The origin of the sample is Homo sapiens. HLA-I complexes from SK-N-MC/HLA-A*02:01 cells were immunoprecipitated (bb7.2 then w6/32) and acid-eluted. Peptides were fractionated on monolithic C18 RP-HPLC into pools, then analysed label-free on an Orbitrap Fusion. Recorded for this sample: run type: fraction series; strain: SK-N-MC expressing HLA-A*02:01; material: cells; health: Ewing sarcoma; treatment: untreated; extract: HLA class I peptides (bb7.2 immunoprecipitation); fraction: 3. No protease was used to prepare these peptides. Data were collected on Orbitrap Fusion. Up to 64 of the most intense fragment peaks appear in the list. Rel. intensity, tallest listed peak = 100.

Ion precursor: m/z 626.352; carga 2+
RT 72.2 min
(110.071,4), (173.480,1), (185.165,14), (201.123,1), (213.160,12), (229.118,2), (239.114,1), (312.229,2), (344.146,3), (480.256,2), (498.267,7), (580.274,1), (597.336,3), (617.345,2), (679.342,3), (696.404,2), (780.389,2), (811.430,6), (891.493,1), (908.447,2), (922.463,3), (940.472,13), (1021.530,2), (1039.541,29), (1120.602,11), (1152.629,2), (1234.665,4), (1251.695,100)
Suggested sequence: VLVEDVVHTQL, near certain, 99%
Elemental formula: C56H94N14O18; Theoretical neutral mass: 1250.6871 Da; Explained intensity: 94%; Protein match: Transcription initiation protein SPT3 homolog (SUPT3H, O75486); Position in protein: 49-59; Organism: Homo sapiens; Order not shown by the fragments: T9-Q10
Labelled peaks: 110.071: H immonium | 185.165: a2 | 201.123: internal-VE-CO | 213.160: b2 | 229.118: internal-VE | 239.114: internal-HT | 312.229: b3 | 344.146: internal-VED | 480.256: y4-H2O | 498.267: y4 | 597.336: y5 | 617.345: precursor-H2O²⁺ | 696.404: y6 | 811.430: y7 | 891.493: b8 | 922.463: y8-H2O | 940.472: y8 | 1021.530: y9-H2O | 1039.541: y9 | 1120.602: b10 | 1152.629: y10 | 1251.695: precursor